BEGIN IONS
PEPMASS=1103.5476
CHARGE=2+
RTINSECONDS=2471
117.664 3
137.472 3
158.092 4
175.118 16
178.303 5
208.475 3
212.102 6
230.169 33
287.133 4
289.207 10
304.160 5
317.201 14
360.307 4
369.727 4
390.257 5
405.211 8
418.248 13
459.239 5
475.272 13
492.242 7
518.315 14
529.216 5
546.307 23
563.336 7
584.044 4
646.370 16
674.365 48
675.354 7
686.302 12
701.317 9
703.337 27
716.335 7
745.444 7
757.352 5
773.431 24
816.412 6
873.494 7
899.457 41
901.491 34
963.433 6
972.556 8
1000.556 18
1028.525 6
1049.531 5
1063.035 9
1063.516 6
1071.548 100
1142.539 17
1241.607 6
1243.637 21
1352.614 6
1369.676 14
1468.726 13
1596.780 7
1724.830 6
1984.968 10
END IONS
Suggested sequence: (+229.16)-STGAQVQVAGDM(+15.99)LPNSTER
Estimated confidence: firm, 99%
Mods: a TMT 6/10/11-plex tag on the N-terminus and oxidation on M12
Molecular formula: C87[13C]4H153N26[15N]O34S
Bonds covered: 15 of 18
Termini: one end was not made by the enzyme
Residues whose order the peaks leave open: A9-D11, P14-N15
Peak assignments: 158.092 y1-NH3 | 175.118 y1 | 212.102 internal PN | 230.169 cleaved tag | 287.133 y2-NH3 | 289.207 a1 | 304.160 y2 | 317.201 b1 | 390.257 a2 | 405.211 y3 | 418.248 b2 | 475.272 b3 | 492.242 y4 | 518.315 a4 | 546.307 b4 | 646.370 a5 | 674.365 b5 | 686.302 y6-NH3 | 703.337 y6 | 773.431 b6 | 816.412 y7 | 873.494 a7 | 899.457 y8-CH4SO | 901.491 b7 | 1000.556 b8 | 1071.548 parent-CH4SO++ | 1142.539 y11-CH4SO | 1241.607 y12-CH4SO | 1243.637 b11 | 1468.726 y14-CH4SO

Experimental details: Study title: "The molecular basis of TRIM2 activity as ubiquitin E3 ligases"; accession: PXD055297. Organisms in this study: Homo sapiens and Mus musculus. Peptides were produced with trypsin as the protease. MS2 fragmentation method: HCD.